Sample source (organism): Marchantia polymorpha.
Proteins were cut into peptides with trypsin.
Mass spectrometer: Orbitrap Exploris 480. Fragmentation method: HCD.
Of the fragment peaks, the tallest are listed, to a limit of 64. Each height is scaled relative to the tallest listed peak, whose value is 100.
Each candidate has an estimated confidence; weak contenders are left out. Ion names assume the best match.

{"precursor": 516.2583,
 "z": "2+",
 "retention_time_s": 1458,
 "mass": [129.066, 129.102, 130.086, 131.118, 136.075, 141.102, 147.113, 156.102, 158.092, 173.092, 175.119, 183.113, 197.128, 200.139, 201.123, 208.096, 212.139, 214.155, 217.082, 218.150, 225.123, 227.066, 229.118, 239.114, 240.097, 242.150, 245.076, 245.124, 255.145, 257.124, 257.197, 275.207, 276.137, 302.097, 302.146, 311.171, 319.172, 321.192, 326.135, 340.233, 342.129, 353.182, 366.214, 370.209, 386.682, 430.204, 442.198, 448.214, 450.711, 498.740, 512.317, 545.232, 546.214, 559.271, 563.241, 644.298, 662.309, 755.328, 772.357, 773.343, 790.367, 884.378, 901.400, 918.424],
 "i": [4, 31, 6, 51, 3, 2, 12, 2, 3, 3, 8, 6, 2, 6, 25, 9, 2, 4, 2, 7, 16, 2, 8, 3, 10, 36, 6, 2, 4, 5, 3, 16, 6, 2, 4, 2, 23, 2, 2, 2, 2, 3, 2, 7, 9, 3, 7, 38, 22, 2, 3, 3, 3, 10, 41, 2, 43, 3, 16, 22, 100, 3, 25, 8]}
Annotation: 158.092 y1-17, 175.119 y1, 214.155 a2, 217.082 internal DE-28, 225.123 b2-17, 227.066 internal DE-18, 242.150 b2, 245.076 internal DE, 245.124 y2-17, 257.124 internal QQ, 302.097 internal DEG, 302.146 y3-17, 319.172 y3, 353.182 b3-17, 370.209 b3, 386.682 y7-18^2, 430.204 y4-18, 448.214 y4, 450.711 y8-18^2, 545.232 y5-18, 546.214 y5-17, 563.241 y5, 644.298 y6-18, 662.309 y6, 772.357 y7-18, 773.343 y7-17, 790.367 y7, 901.400 y8-17, 918.424 y8
Suggested sequence: LQQVDEGSR (confidence 99%)
Molecular formula: C41H70N14O17 | Monoisotopic mass: 1030.5043 Da | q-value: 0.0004 | Taxon: Marchantia polymorpha | Measured neutral mass: 1030.502 Da